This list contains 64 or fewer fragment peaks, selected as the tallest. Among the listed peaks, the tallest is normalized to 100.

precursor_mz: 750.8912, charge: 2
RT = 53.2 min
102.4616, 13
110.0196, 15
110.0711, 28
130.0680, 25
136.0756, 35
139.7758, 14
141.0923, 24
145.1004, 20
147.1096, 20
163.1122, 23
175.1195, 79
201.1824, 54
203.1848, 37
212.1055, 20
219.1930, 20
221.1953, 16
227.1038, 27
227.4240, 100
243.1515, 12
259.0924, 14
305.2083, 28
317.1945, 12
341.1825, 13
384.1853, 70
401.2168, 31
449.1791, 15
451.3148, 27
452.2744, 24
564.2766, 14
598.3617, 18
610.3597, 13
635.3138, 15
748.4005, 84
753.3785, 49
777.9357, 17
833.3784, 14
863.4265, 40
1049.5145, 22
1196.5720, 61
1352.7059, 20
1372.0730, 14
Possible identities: {"(+304.21)-FWDLAYPER": 0.99}
PTMs: an iTRAQ 8-plex tag on the N-terminus | Monoisotopic mass: 1499.7716 Da | Error: -2.5 ppm | Explained intensity: 40% | Cleavages seen: 7 of 8 | Protein: non-specific serine/threonine protein kinase (PIK3R4, A0A452G5E1) | Residues: 1219-1227 | Organism: Capra hircus
Fragment matches:
102.4616, 13 <?>
110.0196, 15 <?>
110.0711, 28 <?>
130.0680, 25 <?>
136.0756, 35 <immonium Y>
139.7758, 14 <?>
141.0923, 24 <?>
145.1004, 20 <?>
147.1096, 20 <?>
163.1122, 23 <?>
175.1195, 79 <y1>
201.1824, 54 <?>
203.1848, 37 <?>
212.1055, 20 <?>
219.1930, 20 <?>
221.1953, 16 <?>
227.1038, 27 <?>
227.4240, 100 <?>
243.1515, 12 <?>
259.0924, 14 <?>
305.2083, 28 <?>
317.1945, 12 <?>
341.1825, 13 <?>
384.1853, 70 <y3-NH3>
401.2168, 31 <y3>
449.1791, 15 <?>
451.3148, 27 <?>
452.2744, 24 <b1>
564.2766, 14 <y4>
598.3617, 18 <?>
610.3597, 13 <a2>
635.3138, 15 <y5>
748.4005, 84 <y6>
753.3785, 49 <b3>
777.9357, 17 <?>
833.3784, 14 <?>
863.4265, 40 <y7>
1049.5145, 22 <y8>
1196.5720, 61 <?>
1352.7059, 20 <?>
1372.0730, 14 <?>

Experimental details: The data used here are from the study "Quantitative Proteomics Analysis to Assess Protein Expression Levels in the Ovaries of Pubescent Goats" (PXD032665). This one is from Capra hircus. Experimental condition: strain: Anhui white goat; material: ovary; itraq mix: prepubertal and pubertal ovaries. Proteolysis: trypsin. The measurements were made on Q Exactive HF.